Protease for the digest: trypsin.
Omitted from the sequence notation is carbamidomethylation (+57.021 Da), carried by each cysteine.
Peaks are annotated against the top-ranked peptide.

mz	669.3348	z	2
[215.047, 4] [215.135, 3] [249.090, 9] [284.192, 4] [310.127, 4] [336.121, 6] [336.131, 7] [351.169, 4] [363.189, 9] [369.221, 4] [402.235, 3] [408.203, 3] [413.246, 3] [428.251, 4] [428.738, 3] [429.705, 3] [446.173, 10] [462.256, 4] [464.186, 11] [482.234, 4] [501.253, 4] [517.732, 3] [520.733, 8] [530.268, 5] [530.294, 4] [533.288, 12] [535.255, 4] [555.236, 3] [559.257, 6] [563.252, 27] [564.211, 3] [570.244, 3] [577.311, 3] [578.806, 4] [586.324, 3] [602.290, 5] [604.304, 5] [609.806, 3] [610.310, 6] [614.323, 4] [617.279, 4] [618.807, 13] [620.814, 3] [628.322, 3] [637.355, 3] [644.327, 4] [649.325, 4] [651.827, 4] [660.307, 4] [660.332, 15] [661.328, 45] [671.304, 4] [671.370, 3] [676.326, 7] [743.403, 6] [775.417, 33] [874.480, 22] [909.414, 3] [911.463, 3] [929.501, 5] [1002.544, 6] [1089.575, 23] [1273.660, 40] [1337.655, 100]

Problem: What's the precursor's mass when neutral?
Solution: 1336.655 Da, from (m/z − 1.00728) × 2.

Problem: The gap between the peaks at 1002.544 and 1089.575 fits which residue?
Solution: The distance between the peaks is 87.031, which fits the residue mass of serine (S), 87.032.

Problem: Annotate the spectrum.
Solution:
1337.655: precursor
775.417: y7
563.252: b5
1089.575: y10
874.480: y8
660.332: precursor-H2O++
618.807: y11++
533.288: y5
464.186: b4
446.173: b4-H2O
363.189: y3
249.090: b2
676.326: b6
1002.544: y9
336.121: b3
535.255: a5
428.251: internal SQVL
644.327: y6-H2O
462.256: y4
428.738: y8-H2O++
609.806: y11-H2O++

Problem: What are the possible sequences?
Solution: TM[Oxidation]SQVLEAVSEK
Confidence: 0.99
Alternative assignments: none close